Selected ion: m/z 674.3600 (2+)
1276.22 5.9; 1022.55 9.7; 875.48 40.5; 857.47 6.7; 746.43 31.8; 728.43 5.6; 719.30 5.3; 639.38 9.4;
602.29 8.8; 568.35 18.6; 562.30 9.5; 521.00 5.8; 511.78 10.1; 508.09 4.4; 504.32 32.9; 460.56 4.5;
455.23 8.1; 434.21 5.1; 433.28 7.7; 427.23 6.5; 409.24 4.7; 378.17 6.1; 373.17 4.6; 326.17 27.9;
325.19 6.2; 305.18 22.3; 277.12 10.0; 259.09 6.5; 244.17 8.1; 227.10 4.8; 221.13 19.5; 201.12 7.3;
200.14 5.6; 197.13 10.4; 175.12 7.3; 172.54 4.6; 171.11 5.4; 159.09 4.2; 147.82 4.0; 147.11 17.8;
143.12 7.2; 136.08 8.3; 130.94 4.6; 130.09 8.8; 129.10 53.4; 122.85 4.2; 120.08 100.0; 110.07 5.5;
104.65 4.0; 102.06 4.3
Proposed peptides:
1. (-17.03)-QLTFEEIAKSAK: 99%
PTMs: cyclisation to pyroglutamate on the N-terminus | Backbone bonds with an ion: 8 of 11 | Protein match: 26S proteasome non-ATPase regulatory subunit 13 (PSMD13, Q9UNM6) | Position in protein: 290-301 | Species: Homo sapiens
Fragment ions:
147.11 y1 +K
305.18 y3 +SA
433.28 y4 +K
504.32 y5 +A
746.43 y7 +EI
875.48 y8 +E
1022.55 y9 +F
511.78 y9^2
562.30 y10^2 +T
326.17 b3 +(-17.03)-QLT
602.29 b5 +FE
129.10 y1-H2O
130.09 y1-NH3
200.14 y2-H2O
201.12 y2-NH3
728.43 y7-H2O
857.47 y8-H2O
455.23 b4-H2O
197.13 a2
259.09 int EE
277.12 int FE
378.17 int TFE
102.06 imm E
120.08 imm F

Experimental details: The sample derives from Homo sapiens. The sample: material: peripheral blood mononuclear cells; treatment: inflammatory stimulation plus dexamethasone; extract: cytoplasmic proteins. The proteins were cleaved with trypsin. Which fragmentation method? HCD.